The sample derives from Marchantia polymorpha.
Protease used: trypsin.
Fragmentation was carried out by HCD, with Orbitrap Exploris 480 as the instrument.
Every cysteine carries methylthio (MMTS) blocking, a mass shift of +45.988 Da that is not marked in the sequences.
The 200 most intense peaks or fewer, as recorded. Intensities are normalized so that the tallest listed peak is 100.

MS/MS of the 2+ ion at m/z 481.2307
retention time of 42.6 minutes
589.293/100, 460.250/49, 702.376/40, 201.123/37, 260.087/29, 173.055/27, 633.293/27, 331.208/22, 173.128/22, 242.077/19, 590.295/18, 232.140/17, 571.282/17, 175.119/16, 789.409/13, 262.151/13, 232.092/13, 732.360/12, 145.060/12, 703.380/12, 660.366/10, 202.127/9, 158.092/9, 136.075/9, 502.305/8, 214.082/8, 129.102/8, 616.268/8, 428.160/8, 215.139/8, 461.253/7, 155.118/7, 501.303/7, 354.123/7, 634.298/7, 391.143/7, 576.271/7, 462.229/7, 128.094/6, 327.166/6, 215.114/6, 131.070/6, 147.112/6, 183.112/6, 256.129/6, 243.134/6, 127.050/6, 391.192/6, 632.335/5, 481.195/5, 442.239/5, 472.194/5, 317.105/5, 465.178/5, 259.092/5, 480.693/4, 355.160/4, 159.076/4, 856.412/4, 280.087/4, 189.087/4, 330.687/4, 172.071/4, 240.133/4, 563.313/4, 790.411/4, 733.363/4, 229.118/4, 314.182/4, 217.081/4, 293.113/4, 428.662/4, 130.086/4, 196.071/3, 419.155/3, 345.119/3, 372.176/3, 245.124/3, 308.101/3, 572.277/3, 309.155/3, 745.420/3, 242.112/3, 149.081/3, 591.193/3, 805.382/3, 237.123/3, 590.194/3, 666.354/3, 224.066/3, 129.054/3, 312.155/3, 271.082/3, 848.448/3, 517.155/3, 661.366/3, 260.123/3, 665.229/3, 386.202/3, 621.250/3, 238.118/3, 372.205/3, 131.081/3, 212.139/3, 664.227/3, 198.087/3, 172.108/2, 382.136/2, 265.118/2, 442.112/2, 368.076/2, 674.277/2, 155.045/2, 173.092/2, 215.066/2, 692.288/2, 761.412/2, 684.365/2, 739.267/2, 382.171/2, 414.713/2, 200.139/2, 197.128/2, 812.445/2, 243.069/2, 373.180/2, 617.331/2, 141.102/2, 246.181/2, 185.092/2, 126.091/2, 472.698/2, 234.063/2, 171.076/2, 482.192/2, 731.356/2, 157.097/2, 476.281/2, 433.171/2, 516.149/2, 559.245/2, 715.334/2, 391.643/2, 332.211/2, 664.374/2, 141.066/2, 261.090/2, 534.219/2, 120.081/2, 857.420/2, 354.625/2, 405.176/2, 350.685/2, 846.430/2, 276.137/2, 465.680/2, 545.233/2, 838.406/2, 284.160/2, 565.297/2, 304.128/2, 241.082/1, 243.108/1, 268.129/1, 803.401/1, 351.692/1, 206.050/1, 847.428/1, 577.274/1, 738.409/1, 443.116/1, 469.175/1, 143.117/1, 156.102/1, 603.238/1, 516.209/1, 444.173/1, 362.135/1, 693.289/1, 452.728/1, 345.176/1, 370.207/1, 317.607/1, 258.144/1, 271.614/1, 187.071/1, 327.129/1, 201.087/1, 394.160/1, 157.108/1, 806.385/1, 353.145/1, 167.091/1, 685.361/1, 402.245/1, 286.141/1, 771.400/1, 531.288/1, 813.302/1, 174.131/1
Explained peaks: 589.29 (y5) | 460.25 (y4) | 702.38 (y6) | 260.09 (b3) | 173.06 (b2) | 331.21 (y3) | 242.08 (b3-H2O) | 590.30 (y5 isotope) | 232.14 (y2) | 571.28 (y5-H2O) | 175.12 (y1) | 789.41 (y7) | 232.09 (a3) | 145.06 (a2) | 703.38 (y6 isotope) | 158.09 (y1-NH3) | 129.10 (int. VG-CO) | 215.14 (int. LE-CO) | 461.25 (y4 isotope) | 215.11 (y2-NH3) | 243.13 (int. LE) | 442.24 (y4-H2O) | 259.09 (int. EE) | 355.16 (b4-H2O) | 240.13 (int. GSL-H2O) | 790.41 (y7 isotope) | 229.12 (int. EV) | 314.18 (y3-NH3) | 372.18 (int. LEE) | 386.20 (y7-H2O 2+) | 155.05 (b2-H2O) | 684.37 (y6-H2O) | 414.71 (y8-H2O 2+) | 157.10 (int. VG) | 332.21 (y3 isotope) | 261.09 (b3 isotope) | 846.43 (y8) | 241.08 (int. EE-H2O) | 268.13 (int. EVG-H2O) | 847.43 (y8 isotope) | 258.14 (int. GSL) | 157.11 (y1-H2O) | 286.14 (int. EVG) | 771.40 (y7-H2O)
ID: DGSLEEVGR
Certainty: almost certain, 99%
Alternative assignments: -
Chemical formula: C38H64N12O17; Calculated mass: 960.4512 Da; Mass error: -4.6 ppm; Share of listed intensity explained: 47%; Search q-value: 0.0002; Order taken from the database: none
Further peaks fit a co-eluting peptide: LSTPSSLTR/2 at m/z 481.27, with 201.12 (b2) | 476.28 (y4) | 563.31 (y5) | 660.37 (y6) | 761.41 (y7) | 848.45 (y8)